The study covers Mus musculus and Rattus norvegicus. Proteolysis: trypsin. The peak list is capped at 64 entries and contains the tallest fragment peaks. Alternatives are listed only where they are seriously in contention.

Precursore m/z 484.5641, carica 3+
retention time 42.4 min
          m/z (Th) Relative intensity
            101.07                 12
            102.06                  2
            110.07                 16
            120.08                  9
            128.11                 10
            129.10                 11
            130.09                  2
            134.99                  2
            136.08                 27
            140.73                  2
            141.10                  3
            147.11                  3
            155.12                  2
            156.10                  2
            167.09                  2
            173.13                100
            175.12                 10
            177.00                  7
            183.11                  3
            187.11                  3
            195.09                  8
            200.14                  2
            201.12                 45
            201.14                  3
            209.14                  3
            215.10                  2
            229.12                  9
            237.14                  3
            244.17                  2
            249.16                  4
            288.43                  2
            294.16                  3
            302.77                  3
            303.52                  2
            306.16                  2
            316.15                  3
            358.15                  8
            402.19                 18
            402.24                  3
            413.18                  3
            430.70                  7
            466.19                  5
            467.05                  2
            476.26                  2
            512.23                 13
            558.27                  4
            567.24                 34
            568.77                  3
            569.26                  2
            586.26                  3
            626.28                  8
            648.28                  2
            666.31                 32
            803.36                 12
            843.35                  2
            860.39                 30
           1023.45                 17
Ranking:
  TVDIYGHVTC[+57.0215]MR [0.99]
Molecular formula: C61H98N18O19S2; Theoretical neutral mass: 1450.6697 Da; Mass error: +0.5 ppm; Share of listed intensity explained: 80%; Cleavages seen: 10 of 11; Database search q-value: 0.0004; Residues the ladder does not order: T1-V2
Explained peaks: 175.12 is y1 | 306.16 is y2 | 466.19 is y3 | 567.24 is y4 | 666.31 is y5 | 803.36 is y6 | 402.19 is y6²⁺ | 860.39 is y7 | 430.70 is y7²⁺ | 1023.45 is y8 | 512.23 is y8²⁺ | 568.77 is y9²⁺ | 626.28 is y10²⁺ | 201.12 is b2 | 316.15 is b3 | 843.35 is y7-NH3 | 183.11 is b2-H2O | 173.13 is a2 | 167.09 is int(GH-CO) | 187.11 is int(VD-CO) | 195.09 is int(GH) | 209.14 is int(HV-CO) | 215.10 is int(VD) | 229.12 is int(DI) | 237.14 is int(HV) | 294.16 is int(GHV) | 358.15 is int(YGH) | 110.07 is imm. H | 136.08 is imm. Y